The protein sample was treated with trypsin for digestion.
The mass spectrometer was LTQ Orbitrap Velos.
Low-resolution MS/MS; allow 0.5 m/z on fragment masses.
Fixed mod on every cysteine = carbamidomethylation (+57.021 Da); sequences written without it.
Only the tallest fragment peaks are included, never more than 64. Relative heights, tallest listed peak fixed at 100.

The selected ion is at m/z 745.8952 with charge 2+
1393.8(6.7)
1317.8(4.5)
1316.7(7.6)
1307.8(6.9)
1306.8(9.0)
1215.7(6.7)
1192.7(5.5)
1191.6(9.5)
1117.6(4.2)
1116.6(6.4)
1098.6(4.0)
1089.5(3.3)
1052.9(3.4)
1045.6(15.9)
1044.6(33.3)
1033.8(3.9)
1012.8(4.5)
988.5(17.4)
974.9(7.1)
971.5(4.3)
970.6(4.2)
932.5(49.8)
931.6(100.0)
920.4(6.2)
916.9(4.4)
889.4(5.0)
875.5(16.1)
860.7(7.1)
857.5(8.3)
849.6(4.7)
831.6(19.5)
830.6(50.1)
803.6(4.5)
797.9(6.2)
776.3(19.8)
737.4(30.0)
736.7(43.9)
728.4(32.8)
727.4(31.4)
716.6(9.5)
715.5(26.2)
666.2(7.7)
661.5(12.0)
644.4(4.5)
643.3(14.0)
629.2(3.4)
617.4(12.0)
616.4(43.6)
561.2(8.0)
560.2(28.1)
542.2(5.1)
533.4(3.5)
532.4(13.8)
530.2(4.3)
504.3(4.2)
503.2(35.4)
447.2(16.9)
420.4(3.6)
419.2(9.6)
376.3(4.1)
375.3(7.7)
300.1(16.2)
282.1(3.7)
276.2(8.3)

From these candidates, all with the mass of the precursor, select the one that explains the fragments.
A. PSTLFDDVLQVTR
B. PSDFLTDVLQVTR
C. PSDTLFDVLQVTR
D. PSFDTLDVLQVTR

Answer: B (PSDFLTDVLQVTR). Match counts for b and y ions: 15 for A, 21 for B, 17 for C and 17 for D.

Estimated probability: 0.99
Peak assignments:
y8	931.6
y7	830.6
y8 M+1	932.5
p-H2O^2	736.7
y5	616.4
y4	503.2
y9	1044.6
b5	560.2
y6	715.5
b7	776.3
y7 M+1	831.6
b9	988.5
b4	447.2
b3	300.1
b8	875.5
y9 M+1	1045.6
b6-H2O	643.3
a5	532.4
y5 M+1	617.4
b6	661.5
a4	419.2
y6 M+1	716.6
y10	1191.6
y11	1306.8
y2	276.2
b8-H2O	857.5
b5 M+1	561.2
y3	375.3
b12	1316.7
y11 M+1	1307.8
b11	1215.7
y12	1393.8
b10	1116.6
y10 M+1	1192.7
b5-H2O	542.2
b12 M+1	1317.8
b6-H2O M+1	644.4
b9-NH3	971.5
b9-H2O	970.6
y4 M+1	504.3
b10 M+1	1117.6
b10-H2O	1098.6
b3-H2O	282.1